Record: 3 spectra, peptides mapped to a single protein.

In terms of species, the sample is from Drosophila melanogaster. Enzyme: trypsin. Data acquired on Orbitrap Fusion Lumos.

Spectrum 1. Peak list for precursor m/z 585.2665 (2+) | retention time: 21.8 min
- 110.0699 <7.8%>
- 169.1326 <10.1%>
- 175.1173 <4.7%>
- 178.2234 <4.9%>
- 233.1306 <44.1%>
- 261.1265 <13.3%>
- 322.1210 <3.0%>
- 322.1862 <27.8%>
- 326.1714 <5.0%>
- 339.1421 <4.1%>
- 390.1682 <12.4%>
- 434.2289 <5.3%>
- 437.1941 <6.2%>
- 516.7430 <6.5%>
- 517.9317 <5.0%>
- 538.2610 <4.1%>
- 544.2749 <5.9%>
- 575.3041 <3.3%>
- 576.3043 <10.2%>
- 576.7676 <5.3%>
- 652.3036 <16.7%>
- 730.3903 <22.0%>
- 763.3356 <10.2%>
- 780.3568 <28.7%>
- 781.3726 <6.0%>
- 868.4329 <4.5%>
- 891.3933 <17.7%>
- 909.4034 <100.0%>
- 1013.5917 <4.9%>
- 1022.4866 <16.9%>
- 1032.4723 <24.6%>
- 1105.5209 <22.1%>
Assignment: M(ox)IEQNTDFR, confident, 99%
Interpreted peaks: y1 175.1173, a2 233.1306, b2 261.1265, y2 322.1862, b3-CH4SO 326.1714, b3 390.1682, y4 538.2610, y5 652.3036, y6-NH3 763.3356, y6 780.3568, y7-H2O 891.3933, y7 909.4034, y8 1022.4866

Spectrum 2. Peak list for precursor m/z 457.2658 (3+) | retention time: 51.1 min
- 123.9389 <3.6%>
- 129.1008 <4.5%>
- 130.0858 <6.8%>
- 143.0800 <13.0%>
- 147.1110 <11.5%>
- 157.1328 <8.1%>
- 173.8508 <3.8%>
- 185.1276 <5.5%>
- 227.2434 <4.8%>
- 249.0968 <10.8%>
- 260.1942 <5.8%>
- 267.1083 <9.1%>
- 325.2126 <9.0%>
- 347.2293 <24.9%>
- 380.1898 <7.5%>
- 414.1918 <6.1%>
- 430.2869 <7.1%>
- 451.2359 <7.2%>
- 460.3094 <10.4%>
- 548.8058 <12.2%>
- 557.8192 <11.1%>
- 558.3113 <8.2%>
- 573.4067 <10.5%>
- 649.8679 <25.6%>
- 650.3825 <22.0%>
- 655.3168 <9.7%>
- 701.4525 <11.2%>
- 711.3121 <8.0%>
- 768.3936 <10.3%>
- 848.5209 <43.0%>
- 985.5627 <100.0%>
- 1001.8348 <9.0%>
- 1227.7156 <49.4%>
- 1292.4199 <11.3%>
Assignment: AAIEHFQIISLK, confident, 99%
Interpreted peaks: y1-H2O 129.1008, y1-NH3 130.0858, b2 143.0800, y1 147.1110, AI-CO internal 157.1328, AI internal 185.1276, EH-H2O internal 249.0968, y2 260.1942, EH internal 267.1083, y3 347.2293, IEH internal 380.1898, y4 460.3094, y9-H2O++ 548.8058, y9++ 557.8192, y5 573.4067, y11++ 649.8679, y6 701.4525, y7 848.5209, y10 1227.7156

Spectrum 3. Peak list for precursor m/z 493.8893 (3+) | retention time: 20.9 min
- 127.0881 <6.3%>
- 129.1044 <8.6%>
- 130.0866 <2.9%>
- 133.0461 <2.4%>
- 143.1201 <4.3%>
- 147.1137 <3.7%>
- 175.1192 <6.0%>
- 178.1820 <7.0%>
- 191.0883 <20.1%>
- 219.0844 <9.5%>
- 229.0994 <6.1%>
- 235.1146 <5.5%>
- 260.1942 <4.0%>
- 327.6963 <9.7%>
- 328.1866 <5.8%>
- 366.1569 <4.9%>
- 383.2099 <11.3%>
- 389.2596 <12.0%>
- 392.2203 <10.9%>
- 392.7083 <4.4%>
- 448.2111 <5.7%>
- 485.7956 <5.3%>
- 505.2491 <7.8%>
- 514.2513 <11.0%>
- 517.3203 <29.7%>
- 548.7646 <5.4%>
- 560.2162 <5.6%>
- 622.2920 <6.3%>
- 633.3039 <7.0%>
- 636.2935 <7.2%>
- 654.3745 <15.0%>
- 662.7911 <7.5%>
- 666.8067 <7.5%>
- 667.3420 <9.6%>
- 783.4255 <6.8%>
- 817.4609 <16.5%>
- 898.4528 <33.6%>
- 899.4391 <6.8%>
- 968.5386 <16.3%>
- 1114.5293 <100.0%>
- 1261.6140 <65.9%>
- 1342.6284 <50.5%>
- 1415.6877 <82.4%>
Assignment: M(ox)AFSEDEHQTLR, confident, 99%
Interpreted peaks: y1 175.1192, a2 191.0883, b2 219.0844, y5++ 327.6963, b3 366.1569, y6-H2O++ 383.2099, y3 389.2596, y6++ 392.2203, y8-H2O++ 505.2491, y8++ 514.2513, y4 517.3203, y9-H2O++ 548.7646, y10-H2O++ 622.2920, y5 654.3745, y11++ 666.8067, y6 783.4255, y7 898.4528, y9 1114.5293, y10 1261.6140

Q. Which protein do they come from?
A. Golgi complex-localized glycoprotein 1, isoform B (Glg1, M9PIG4).

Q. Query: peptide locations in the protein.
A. MAFSEDEHQTLR (522-533), AAIEHFQIISLK (660-671), MIEQNTDFR (851-859).

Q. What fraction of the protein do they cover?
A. Together they cover 33 out of 1107 residues (3%).